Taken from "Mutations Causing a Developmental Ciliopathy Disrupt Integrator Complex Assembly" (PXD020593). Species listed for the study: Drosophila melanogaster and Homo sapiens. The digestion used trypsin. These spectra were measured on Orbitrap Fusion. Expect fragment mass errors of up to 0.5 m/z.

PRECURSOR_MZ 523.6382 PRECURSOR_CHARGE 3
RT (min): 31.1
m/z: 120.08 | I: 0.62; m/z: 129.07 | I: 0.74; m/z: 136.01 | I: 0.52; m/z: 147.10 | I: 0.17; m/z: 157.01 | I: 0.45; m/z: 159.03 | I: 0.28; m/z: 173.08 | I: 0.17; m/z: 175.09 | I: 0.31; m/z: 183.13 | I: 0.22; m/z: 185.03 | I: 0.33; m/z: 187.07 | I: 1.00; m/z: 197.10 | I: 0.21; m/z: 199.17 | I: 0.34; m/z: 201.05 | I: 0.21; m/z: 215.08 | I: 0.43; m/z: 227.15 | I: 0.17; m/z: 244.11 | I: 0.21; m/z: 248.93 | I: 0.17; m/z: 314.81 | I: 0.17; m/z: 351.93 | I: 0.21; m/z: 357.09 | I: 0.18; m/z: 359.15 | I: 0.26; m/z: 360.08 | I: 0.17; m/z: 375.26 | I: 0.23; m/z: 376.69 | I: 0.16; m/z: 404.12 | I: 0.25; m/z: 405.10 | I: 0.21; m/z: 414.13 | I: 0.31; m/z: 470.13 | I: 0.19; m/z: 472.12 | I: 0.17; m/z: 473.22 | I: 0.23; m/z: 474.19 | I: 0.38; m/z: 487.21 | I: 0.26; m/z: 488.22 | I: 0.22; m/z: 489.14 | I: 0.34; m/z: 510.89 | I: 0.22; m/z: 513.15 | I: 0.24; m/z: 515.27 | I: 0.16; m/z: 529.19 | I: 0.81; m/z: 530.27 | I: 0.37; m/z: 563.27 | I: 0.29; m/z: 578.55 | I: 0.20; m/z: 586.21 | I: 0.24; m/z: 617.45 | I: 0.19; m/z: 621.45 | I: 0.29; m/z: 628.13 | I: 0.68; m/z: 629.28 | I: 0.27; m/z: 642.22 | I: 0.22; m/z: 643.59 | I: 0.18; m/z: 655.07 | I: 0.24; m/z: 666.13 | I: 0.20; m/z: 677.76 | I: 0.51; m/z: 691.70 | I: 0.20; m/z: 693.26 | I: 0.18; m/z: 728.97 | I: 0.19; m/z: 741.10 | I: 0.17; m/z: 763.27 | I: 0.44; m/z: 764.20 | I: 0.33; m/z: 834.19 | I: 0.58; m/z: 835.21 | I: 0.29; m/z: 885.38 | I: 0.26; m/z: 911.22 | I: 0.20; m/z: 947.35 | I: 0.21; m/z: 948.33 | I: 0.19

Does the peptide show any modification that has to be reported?
Nope.

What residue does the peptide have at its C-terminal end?
That is arginine (R).

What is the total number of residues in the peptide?
Number of residues: 14.

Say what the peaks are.
y1-H2O (157.01), y1 (175.09), a2 (187.07), b2-H2O (197.10), b2 (215.08), y3 (359.15), y4 (472.12), y5 (529.19), y5 isotope (530.27), y11++ (621.45), y6 (642.22), y12++ (677.76), y8 (885.38)

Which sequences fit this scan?
  DVLDKLDQLGIAIR - confident

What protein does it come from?
RNA-splicing ligase RtcB homolog (RtcB, Q9VIW7, Drosophila melanogaster), residues 448 to 461.